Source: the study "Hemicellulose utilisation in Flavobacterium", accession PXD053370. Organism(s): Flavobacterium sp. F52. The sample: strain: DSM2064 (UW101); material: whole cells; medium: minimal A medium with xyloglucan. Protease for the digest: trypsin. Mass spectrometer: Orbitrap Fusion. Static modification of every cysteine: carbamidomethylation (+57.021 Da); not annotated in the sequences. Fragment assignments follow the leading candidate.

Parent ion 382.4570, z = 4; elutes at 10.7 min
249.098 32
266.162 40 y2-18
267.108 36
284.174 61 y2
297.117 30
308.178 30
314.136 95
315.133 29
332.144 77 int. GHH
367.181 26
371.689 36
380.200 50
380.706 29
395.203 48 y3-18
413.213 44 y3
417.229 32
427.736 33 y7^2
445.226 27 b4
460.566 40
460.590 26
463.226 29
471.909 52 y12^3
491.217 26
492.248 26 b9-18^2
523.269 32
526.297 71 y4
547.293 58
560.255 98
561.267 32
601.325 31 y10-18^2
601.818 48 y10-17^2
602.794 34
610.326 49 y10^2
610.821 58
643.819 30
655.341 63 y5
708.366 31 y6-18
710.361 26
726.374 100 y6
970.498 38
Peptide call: IGHHIDKAEIEHK, firm
PTMs: none; Mass error: -0.8 ppm